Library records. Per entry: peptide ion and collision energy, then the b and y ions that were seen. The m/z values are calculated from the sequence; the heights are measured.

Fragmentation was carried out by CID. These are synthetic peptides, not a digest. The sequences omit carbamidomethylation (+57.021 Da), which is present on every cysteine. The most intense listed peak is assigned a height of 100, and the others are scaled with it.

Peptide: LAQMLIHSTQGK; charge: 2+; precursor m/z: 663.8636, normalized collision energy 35
1) 204.134 <6> [y2]
2) 313.187 <28> [b3]
3) 329.169 <4> [y6++]
4) 332.193 <8> [y3]
5) 404.231 <4> [b7++]
6) 433.241 <18> [y4]
7) 442.253 <2> [y8++]
8) 444.228 <17> [b4]
9) 498.271 <5> [b9++]
10) 507.774 <5> [y9++]
11) 520.273 <70> [y5]
12) 557.312 <41> [b5]
13) 571.803 <35> [y10++]
14) 607.322 <31> [y11++]
15) 657.331 <93> [y6]
16) 670.396 <7> [b6]
17) 770.416 <100> [y7]
18) 807.455 <49> [b7]
19) 883.500 <63> [y8]
20) 894.487 <11> [b8]
21) 995.534 <6> [b9]
22) 1014.540 <47> [y9]
23) 1123.593 <16> [b10]
24) 1142.599 <10> [y10]
25) 1180.614 <10> [b11]
26) 1213.636 <1> [y11]

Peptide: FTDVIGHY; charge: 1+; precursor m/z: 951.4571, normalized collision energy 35
1) 319.140 <16> [y2]
2) 364.150 <2> [b3]
3) 376.162 <26> [y3]
4) 463.219 <4> [b4]
5) 489.246 <19> [y4]
6) 576.303 <3> [b5]
7) 588.314 <14> [y5]
8) 633.324 <4> [b6]
9) 703.341 <9> [y6]
10) 770.383 <100> [b7]
11) 804.389 <2> [y7]

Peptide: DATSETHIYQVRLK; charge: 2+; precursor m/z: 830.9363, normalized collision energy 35
1) 260.197 <1> [y2]
2) 288.119 <7> [b3]
3) 375.151 <1> [b4]
4) 416.298 <16> [y3]
5) 428.196 <1> [b8++]
6) 460.290 <1> [y7++]
7) 504.194 <2> [b5]
8) 515.366 <21> [y4]
9) 528.819 <6> [y8++]
10) 579.343 <18> [y9++]
11) 605.241 <5> [b6]
12) 623.291 <3> [b11++]
13) 643.425 <36> [y5]
14) 643.864 <36> [y10++]
15) 687.380 <23> [y11++]
16) 701.341 <33> [b12++]
17) 737.904 <25> [y12++]
18) 742.300 <32> [b7]
19) 757.884 <36> [b13++]
20) 773.423 <97> [y13++]
21) 806.488 <100> [y6]
22) 855.384 <39> [b8]
23) 919.572 <48> [y7]
24) 1018.448 <21> [b9]
25) 1056.631 <48> [y8]
26) 1146.506 <14> [b10]
27) 1157.679 <30> [y9]
28) 1245.575 <19> [b11]
29) 1286.722 <5> [y10]
30) 1373.754 <5> [y11]
31) 1401.676 <3> [b12]
32) 1474.801 <1> [y12]
33) 1514.760 <1> [b13]

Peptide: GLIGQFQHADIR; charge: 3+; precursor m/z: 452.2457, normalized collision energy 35
1) 171.113 <8> [b2]
2) 175.119 <1> [y1]
3) 284.197 <7> [b3]
4) 288.203 <7> [y2]
5) 306.167 <1> [y5++]
6) 341.218 <1> [b4]
7) 370.196 <1> [y6++]
8) 403.230 <1> [y3]
9) 443.730 <4> [y7++]
10) 469.277 <1> [b5]
11) 474.267 <1> [y4]
12) 476.754 <1> [b9++]
13) 507.759 <4> [y8++]
14) 534.267 <4> [b10++]
15) 536.270 <83> [y9++]
16) 592.812 <100> [y10++]
17) 611.326 <1> [y5]
18) 616.345 <1> [b6]
19) 649.354 <1> [y11++]
20) 739.385 <1> [y6]
21) 744.404 <1> [b7]

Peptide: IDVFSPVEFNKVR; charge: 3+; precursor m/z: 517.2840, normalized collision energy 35
1) 175.119 <1> [y1]
2) 229.118 <13> [b2]
3) 258.666 <1> [y4++]
4) 274.187 <1> [y2]
5) 328.187 <6> [b3]
6) 332.200 <1> [y5++]
7) 402.282 <1> [y3]
8) 446.256 <1> [y7++]
9) 475.255 <2> [b4]
10) 494.782 <4> [y8++]
11) 538.298 <19> [y9++]
12) 562.287 <1> [b5]
13) 611.833 <31> [y10++]
14) 638.832 <1> [b11++]
15) 659.340 <1> [b6]
16) 661.367 <100> [y11++]
17) 688.366 <1> [b12++]
18) 718.880 <39> [y12++]
19) 758.408 <1> [b7]
20) 792.436 <1> [y6]
21) 887.451 <1> [b8]
22) 891.505 <1> [y7]
23) 988.557 <1> [y8]
24) 1034.519 <1> [b9]
25) 1075.589 <1> [y9]
26) 1148.562 <1> [b10]
27) 1276.657 <1> [b11]

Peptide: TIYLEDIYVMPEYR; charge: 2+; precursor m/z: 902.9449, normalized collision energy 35
1) 338.182 <11> [y2]
2) 378.202 <2> [b3]
3) 467.225 <1> [y3]
4) 479.229 <1> [y7++]
5) 491.286 <2> [b4]
6) 564.278 <100> [y4]
7) 593.284 <1> [y9++]
8) 620.329 <2> [b5]
9) 695.318 <87> [y5]
10) 714.347 <1> [y11++]
11) 735.356 <6> [b6]
12) 794.387 <31> [y6]
13) 795.879 <14> [y12++]
14) 848.440 <14> [b7]
15) 852.421 <1> [y13++]
16) 957.450 <50> [y7]
17) 1011.503 <13> [b8]
18) 1070.534 <6> [y8]
19) 1110.572 <39> [b9]
20) 1185.561 <10> [y9]
21) 1241.612 <36> [b10]
22) 1314.604 <6> [y10]
23) 1338.665 <1> [b11]
24) 1427.688 <2> [y11]
25) 1467.708 <1> [b12]
26) 1590.751 <2> [y12]
27) 1630.771 <1> [b13]

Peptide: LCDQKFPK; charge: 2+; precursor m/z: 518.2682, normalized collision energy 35
1) 147.113 <1> [y1]
2) 244.166 <36> [y2]
3) 274.122 <24> [b2]
4) 381.711 <3> [y6++]
5) 389.149 <18> [b3]
6) 391.234 <31> [y3]
7) 396.689 <1> [b6++]
8) 445.215 <3> [b7++]
9) 461.726 <86> [y7++]
10) 645.302 <15> [b5]
11) 647.388 <33> [y5]
12) 762.414 <100> [y6]
13) 792.371 <54> [b6]
14) 889.424 <5> [b7]
15) 922.445 <10> [y7]

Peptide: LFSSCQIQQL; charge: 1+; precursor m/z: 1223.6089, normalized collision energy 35
1) 388.219 <2> [y3]
2) 435.224 <1> [b4]
3) 501.303 <2> [y4]
4) 595.254 <2> [b5]
5) 629.362 <5> [y5]
6) 723.313 <20> [b6]
7) 789.392 <6> [y6]
8) 836.397 <59> [b7]
9) 876.424 <6> [y7]
10) 963.456 <17> [y8]
11) 964.456 <53> [b8]
12) 1092.514 <100> [b9]
13) 1110.525 <5> [y9]

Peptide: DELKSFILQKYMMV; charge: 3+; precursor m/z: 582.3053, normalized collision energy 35
1) 245.077 <5> [b2]
2) 249.127 <4> [y2]
3) 287.148 <1> [b5++]
4) 336.166 <2> [y5++]
5) 358.161 <4> [b3]
6) 380.167 <2> [y3]
7) 400.196 <4> [y6++]
8) 417.224 <5> [b7++]
9) 456.738 <9> [y7++]
10) 473.766 <13> [b8++]
11) 486.256 <6> [b4]
12) 513.280 <6> [y8++]
13) 537.795 <29> [b9++]
14) 543.231 <44> [y4]
15) 573.288 <71> [b5]
16) 630.330 <2> [y10++]
17) 671.326 <7> [y5]
18) 683.374 <9> [b11++]
19) 694.377 <11> [y11++]
20) 720.356 <4> [b6]
21) 748.895 <51> [b12++]
22) 750.919 <17> [y12++]
23) 799.384 <11> [y6]
24) 814.415 <100> [b13++]
25) 815.441 <18> [y13++]
26) 833.440 <13> [b7]
27) 912.468 <2> [y7]
28) 946.524 <5> [b8]
29) 1025.552 <1> [y8]
30) 1074.583 <4> [b9]
31) 1172.621 <1> [y9]
32) 1202.678 <1> [b10]

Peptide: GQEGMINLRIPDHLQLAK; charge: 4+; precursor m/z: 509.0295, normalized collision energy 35
1) 147.113 <1> [y1]
2) 166.121 <1> [y3++]
3) 186.087 <6> [b2]
4) 218.150 <1> [y2]
5) 230.150 <1> [y4++]
6) 237.150 <1> [y6+++]
7) 286.692 <1> [y5++]
8) 315.130 <3> [b3]
9) 331.234 <1> [y3]
10) 345.538 <1> [y9+++]
11) 355.221 <2> [y6++]
12) 372.151 <1> [b4]
13) 397.572 <1> [y10+++]
14) 435.266 <1> [y11+++]
15) 459.293 <1> [y4]
16) 461.261 <1> [y8++]
17) 473.281 <3> [y12+++]
18) 487.914 <1> [b13+++]
19) 500.256 <36> [b9++]
20) 503.192 <1> [b5]
21) 517.803 <1> [y9++]
22) 525.608 <1> [b14+++]
23) 554.656 <4> [y14+++]
24) 556.798 <1> [b10++]
25) 568.295 <1> [b15+++]
26) 572.377 <1> [y5]
27) 595.854 <1> [y10++]
28) 605.324 <1> [b11++]
29) 605.989 <1> [b16+++]
30) 616.276 <1> [b6]
31) 616.677 <100> [y16+++]
32) 629.668 <1> [b17+++]
33) 652.396 <1> [y11++]
34) 659.363 <1> [y17+++]
35) 662.838 <1> [b12++]
36) 709.417 <1> [y12++]
37) 709.436 <1> [y6]
38) 730.319 <1> [b7]
39) 731.367 <1> [b13++]
40) 765.959 <1> [y13++]
41) 824.462 <1> [y7]
42) 831.480 <1> [y14++]
43) 843.403 <1> [b8]
44) 851.938 <1> [b15++]
45) 859.990 <1> [y15++]
46) 908.480 <1> [b16++]
47) 921.515 <1> [y8]
48) 924.512 <1> [y16++]
49) 1034.599 <1> [y9]
50) 1112.588 <1> [b10]

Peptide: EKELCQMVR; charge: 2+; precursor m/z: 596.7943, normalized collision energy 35
1) 175.119 <7> [y1]
2) 258.145 <9> [b2]
3) 267.147 <1> [y4++]
4) 274.187 <10> [y2]
5) 330.655 <1> [b5++]
6) 347.162 <1> [y5++]
7) 387.187 <18> [b3]
8) 403.704 <1> [y6++]
9) 405.228 <19> [y3]
10) 460.204 <1> [b7++]
11) 468.225 <2> [y7++]
12) 500.271 <7> [b4]
13) 509.738 <1> [b8++]
14) 532.273 <38> [y8++]
15) 533.286 <34> [y4]
16) 660.302 <4> [b5]
17) 693.317 <76> [y5]
18) 788.361 <3> [b6]
19) 806.401 <70> [y6]
20) 919.401 <3> [b7]
21) 935.444 <100> [y7]
22) 1018.470 <8> [b8]
23) 1063.539 <1> [y8]

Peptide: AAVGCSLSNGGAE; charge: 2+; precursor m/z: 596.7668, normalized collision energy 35
1) 219.098 <4> [y2]
2) 242.150 <7> [b3]
3) 276.119 <4> [y3]
4) 299.171 <1> [b4]
5) 333.140 <9> [y4]
6) 447.183 <32> [y5]
7) 459.202 <51> [b5]
8) 534.215 <100> [y6]
9) 546.234 <20> [b6]
10) 647.299 <12> [y7]
11) 659.318 <86> [b7]
12) 734.332 <54> [y8]
13) 746.350 <33> [b8]
14) 860.393 <12> [b9]
15) 894.362 <4> [y9]
16) 917.415 <9> [b10]
17) 951.384 <40> [y10]
18) 974.436 <22> [b11]
19) 1045.473 <64> [b12]